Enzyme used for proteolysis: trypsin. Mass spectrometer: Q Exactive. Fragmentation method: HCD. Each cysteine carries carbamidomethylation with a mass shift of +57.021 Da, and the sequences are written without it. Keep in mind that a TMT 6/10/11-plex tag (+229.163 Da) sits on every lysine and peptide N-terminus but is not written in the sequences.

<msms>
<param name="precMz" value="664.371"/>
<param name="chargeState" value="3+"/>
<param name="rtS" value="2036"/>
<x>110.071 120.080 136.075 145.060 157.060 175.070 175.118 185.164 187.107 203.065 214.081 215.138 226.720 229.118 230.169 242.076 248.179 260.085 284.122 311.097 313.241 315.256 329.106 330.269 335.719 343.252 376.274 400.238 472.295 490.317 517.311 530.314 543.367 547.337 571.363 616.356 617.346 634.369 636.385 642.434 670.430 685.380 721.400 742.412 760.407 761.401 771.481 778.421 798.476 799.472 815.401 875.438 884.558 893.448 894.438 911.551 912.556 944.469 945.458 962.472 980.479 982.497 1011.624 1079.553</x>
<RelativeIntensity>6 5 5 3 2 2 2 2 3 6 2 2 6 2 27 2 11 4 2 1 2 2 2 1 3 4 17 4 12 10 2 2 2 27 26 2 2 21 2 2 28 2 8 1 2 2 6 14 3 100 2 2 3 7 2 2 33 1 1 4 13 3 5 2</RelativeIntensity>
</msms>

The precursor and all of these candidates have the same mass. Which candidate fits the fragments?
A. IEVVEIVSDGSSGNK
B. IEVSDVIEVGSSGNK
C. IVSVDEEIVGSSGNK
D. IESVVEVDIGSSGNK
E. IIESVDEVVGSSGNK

The answer is A, IEVVEIVSDGSSGNK. Counting the matched b and y ions gives 17 for A, 10 for B, 7 for C, 9 for D and 8 for E.

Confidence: near certain, 99%
Annotation:
799.47  b5
912.56  b6
670.43  b4
230.17  tag ion
547.34  y3
571.36  b3
634.37  y4
376.27  y1
778.42  y6
980.48  y8
472.30  b2
490.32  y2
721.40  y5
893.45  y7
771.48  a5
203.07  SD internal
1011.62  b7
343.25  b1
962.47  y8-18
260.09  SDG internal
145.06  GS internal
884.56  a6
187.11  VS internal
760.41  y13(2+)
242.08  SDG-18 internal
543.37  a3
894.44  y7 13C
229.12  EV internal
1079.55  y9
315.26  a1
157.06  SS-18 internal
875.44  y7-18
175.07  SS internal
530.31  y3-17
617.35  y4-17
616.36  y4-18
761.40  y6-17
642.43  a4